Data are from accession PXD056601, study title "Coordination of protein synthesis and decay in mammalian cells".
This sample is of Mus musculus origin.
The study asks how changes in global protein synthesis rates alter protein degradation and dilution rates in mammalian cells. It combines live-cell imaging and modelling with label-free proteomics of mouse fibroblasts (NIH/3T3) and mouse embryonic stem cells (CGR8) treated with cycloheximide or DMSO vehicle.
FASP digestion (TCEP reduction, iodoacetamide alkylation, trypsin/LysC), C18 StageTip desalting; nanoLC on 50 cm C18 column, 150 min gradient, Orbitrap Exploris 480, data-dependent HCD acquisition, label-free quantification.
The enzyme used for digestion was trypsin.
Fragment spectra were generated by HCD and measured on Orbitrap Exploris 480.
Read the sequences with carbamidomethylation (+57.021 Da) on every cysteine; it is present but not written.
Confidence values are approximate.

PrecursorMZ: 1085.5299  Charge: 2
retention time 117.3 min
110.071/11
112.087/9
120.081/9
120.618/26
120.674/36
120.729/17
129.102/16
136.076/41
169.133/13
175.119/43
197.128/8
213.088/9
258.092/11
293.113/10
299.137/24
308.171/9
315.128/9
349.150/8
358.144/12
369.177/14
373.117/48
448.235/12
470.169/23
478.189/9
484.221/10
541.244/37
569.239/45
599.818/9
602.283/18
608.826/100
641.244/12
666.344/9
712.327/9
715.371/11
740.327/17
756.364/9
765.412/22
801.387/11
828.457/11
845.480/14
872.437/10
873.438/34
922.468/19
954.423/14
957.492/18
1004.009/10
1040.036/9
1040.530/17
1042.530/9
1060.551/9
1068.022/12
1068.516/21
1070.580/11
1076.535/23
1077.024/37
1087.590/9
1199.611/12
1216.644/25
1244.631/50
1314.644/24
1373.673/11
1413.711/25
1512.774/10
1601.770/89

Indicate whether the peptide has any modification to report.
Negative.

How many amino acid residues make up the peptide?
18 residues.

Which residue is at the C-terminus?
Arginine (R).

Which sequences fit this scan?
YYGGAEVVDEIELLCQRR - very high

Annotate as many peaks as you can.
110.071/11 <?>
112.087/9 <Imm-R-NH3>
120.081/9 <?>
120.618/26 <?>
120.674/36 <?>
120.729/17 <?>
129.102/16 <?>
136.076/41 <Imm-Y>
169.133/13 <?>
175.119/43 <y1>
197.128/8 <?>
213.088/9 <?>
258.092/11 <?>
293.113/10 <?>
299.137/24 <a2>
308.171/9 <?>
315.128/9 <internal GGAE>
349.150/8 <internal YGGA>
358.144/12 <?>
369.177/14 <?>
373.117/48 <?>
448.235/12 <?>
470.169/23 <?>
478.189/9 <?>
484.221/10 <?>
541.244/37 <?>
569.239/45 <?>
599.818/9 <y9-H2O++>
602.283/18 <y4-NH3>
608.826/100 <y9++>
641.244/12 <b6>
666.344/9 <y10++>
712.327/9 <a7>
715.371/11 <y5-NH3>
740.327/17 <b7>
756.364/9 <?>
765.412/22 <y12++>
801.387/11 <?>
828.457/11 <y6-NH3>
845.480/14 <y6>
872.437/10 <?>
873.438/34 <?>
922.468/19 <y16++>
954.423/14 <b9>
957.492/18 <y7-NH3>
1004.009/10 <y17++>
1040.036/9 <?>
1040.530/17 <?>
1042.530/9 <?>
1060.551/9 <?>
1068.022/12 <?>
1068.516/21 <?>
1070.580/11 <y8-NH3>
1076.535/23 <precursor-H2O++>
1077.024/37 <precursor-NH3++>
1087.590/9 <y8>
1199.611/12 <y9-NH3>
1216.644/25 <y9>
1244.631/50 <?>
1314.644/24 <y10-NH3>
1373.673/11 <?>
1413.711/25 <y11-NH3>
1512.774/10 <y12-NH3>
1601.770/89 <?>

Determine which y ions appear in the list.
y1, y6, y8, y9, y10, y12, y16 and y17.